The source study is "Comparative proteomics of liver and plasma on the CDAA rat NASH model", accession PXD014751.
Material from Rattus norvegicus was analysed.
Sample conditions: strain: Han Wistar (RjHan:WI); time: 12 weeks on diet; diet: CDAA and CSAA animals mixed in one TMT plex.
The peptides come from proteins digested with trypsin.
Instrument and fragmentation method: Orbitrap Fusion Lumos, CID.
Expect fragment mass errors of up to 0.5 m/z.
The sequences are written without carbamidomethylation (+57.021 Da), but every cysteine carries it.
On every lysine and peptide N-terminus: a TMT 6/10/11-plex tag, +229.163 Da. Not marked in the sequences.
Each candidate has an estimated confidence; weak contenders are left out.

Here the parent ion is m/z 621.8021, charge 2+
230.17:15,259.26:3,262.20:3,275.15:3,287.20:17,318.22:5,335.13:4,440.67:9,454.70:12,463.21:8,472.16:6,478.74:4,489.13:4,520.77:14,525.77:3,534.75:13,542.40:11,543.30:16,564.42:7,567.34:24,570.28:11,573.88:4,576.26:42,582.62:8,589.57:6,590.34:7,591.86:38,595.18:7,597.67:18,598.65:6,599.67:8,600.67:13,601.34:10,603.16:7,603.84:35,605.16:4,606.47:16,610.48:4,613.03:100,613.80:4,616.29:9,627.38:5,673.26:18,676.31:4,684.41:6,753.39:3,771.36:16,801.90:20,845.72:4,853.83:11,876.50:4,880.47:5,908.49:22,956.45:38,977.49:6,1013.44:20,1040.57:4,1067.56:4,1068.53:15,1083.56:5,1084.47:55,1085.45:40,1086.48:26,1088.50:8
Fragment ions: y2 335.13, y3 472.16, y5 616.29, y6 673.26, y8 956.45, y8 2+ 478.74, b1 287.20, b3 570.28, b4 627.38, b5 684.41, b6 771.36, b7 908.49, b7 2+ 454.70, b8 1068.53, b8 2+ 534.75, y2-NH3 318.22, b6-H2O 753.39, a1 259.26, a3 542.40, a7 880.47, a8 1040.57, p-H2O 2+ 613.03
Best hit: GPWGGSHCR - very high, 99%
Mods: only the fixed ones
Formula: C50[13C]4H80N17[15N]O14S
Precursor mass error: -2.4 ppm
Bond coverage: 7 of 8
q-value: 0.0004
Organism: Rattus norvegicus
Measured neutral mass: 1241.590 Da